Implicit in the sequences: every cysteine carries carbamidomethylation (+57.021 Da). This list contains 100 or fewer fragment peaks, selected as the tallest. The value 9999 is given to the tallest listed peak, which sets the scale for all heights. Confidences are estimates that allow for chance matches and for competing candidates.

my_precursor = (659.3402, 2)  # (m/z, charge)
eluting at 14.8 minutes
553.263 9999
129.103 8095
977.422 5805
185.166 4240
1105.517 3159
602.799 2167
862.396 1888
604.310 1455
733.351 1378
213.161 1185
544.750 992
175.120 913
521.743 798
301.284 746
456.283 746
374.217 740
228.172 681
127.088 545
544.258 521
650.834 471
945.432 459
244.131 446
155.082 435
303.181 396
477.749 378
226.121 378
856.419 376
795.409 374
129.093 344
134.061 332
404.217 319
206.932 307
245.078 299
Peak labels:
175.120	y(1)
303.181	y(2)
374.217	y(3)
604.310	y(5)
733.351	y(6)
862.396	y(7)
977.422	y(8)
1105.517	y(9)
553.263	y(9) 2+
602.799	y(10) 2+
213.161	b(2)
456.283	b(4)
544.258	y(9)-H2O 2+
544.750	y(9)-NH3 2+
185.166	a(2)
228.172	int VK
244.131	int KD
245.078	int DE
Peptide matches: {"LVKDEETEAQR": 0.99}
Elemental formula: C54H92N16O22; Calculated mass: 1316.6572 Da; Precursor error: +6.6 ppm; Share of listed intensity explained: 72%; Bond coverage: 9 of 10; Species: Homo sapiens; Measured neutral mass: 1316.666 Da; Stretches of unproven order: T7-E8

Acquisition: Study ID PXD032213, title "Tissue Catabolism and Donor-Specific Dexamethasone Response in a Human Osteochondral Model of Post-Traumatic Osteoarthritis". Source organism: Homo sapiens. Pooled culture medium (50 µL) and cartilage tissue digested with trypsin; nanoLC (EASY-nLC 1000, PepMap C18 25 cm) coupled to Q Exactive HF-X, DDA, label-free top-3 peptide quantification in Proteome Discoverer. Recorded for this sample: material: explant culture medium; clinical group: normal (Collins grade 0-1); treatment: no treatment; time: pooled medium days 3-21; medium: low-glucose phenol red-free DMEM. The proteins had been digested by trypsin. Acquisition details: instrument Q Exactive HF-X, fragmentation HCD.